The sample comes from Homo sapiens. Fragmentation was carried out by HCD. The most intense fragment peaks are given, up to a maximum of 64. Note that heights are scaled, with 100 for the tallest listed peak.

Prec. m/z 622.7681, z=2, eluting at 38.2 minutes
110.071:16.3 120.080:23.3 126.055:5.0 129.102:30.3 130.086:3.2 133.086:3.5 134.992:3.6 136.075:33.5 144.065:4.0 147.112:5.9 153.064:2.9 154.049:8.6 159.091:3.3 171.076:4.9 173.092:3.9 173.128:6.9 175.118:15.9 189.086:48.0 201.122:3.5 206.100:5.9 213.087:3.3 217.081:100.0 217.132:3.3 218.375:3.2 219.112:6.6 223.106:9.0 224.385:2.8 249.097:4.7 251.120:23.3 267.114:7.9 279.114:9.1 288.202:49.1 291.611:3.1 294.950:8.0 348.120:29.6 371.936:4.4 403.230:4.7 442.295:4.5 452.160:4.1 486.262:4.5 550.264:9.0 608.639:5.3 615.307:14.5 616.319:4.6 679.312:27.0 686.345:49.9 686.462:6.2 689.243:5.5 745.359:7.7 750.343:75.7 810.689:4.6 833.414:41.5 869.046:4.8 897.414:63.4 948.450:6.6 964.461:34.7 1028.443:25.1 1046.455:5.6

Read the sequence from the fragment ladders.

The precursor has m/z 622.7681 and charge 2+, which gives a neutral mass of 1243.522 Da.

y series from the C-terminal end, starting value H2O + H+ (19.018):
y1 175.118: +156.100 = R
y2 288.202: +113.084 = L/I
y3 403.230: +115.028 = D
y4 550.264: +147.034 = M(+15.99)
y5 679.312: +129.048 = E
y6 750.343: +71.031 = A
y7 897.414: +147.071 = F
y8 1028.443: +131.029 = M
Delta mass, final y ion to intact peptide (MH+): 216.09 = a mass that would fit D + T, or E + S

b series, reading in from the N-terminus, initial value a proton (1.007):
b2 217.081: +216.074 = a mass that would fit D + T, or E + S
b3 348.120: +131.039 = M

The steps fix (216.074 Da)MFAEM(+15.99)DLR, where a mass stands for residues that they leave open. L = Leu or Ile.

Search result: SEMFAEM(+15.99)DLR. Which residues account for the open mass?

The gap of 216.074 is SE, calculated 216.075.
Calculated mass 1243.521 Da; observed 1243.522 Da.

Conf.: confident
Fragment ions: 175.118 -> y1, 288.202 -> y2, 403.230 -> y3, 550.264 -> y4, 679.312 -> y5, 750.343 -> y6, 897.414 -> y7, 1028.443 -> y8, 217.081 -> b2, 348.120 -> b3, 615.307 -> y5-CH4SO, 686.345 -> y6-CH4SO, 833.414 -> y7-CH4SO, 189.086 -> a2, 219.112 -> internal-FA, 251.120 -> internal-MF-CO, 279.114 -> internal-MF, 120.080 -> imm F